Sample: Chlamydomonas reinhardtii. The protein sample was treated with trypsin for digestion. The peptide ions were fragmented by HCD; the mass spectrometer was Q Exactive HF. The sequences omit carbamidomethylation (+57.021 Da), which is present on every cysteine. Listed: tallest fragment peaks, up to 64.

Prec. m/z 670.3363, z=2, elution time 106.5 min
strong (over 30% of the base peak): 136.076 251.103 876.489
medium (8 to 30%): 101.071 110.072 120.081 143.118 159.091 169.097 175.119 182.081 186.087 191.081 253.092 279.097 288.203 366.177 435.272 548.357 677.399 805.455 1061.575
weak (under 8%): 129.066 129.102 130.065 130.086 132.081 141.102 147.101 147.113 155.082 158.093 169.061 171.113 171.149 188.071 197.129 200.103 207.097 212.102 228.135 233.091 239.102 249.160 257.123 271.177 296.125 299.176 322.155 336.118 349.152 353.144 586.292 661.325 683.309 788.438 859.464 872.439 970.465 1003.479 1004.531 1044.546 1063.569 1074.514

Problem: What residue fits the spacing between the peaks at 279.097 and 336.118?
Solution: The two peaks differ by 57.021; this matches glycine (G), residue mass 57.021.

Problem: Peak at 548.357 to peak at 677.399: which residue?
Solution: It works out to 129.042, which fits glutamate (E) (residue mass 129.043).

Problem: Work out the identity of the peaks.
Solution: 175.119: y1; 288.203: y2; 435.272: y3; 548.357: y4; 677.399: y5; 805.455: y6; 876.489: y7; 1061.575: y9; 279.097: b2; 336.118: b3; 158.093: y1-NH3; 271.177: y2-NH3; 788.438: y6-NH3; 859.464: y7-NH3; 1044.546: y9-NH3; 251.103: a2; 661.325: precursor-H2O++; 186.087: internal GQ; 200.103: internal QA; 257.123: internal GQA; 349.152: internal YGQ; 101.071: imm Q; 120.081: imm F; 136.076: imm Y

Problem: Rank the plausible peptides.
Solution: DYGQAQELFLR
Estimated confidence: confident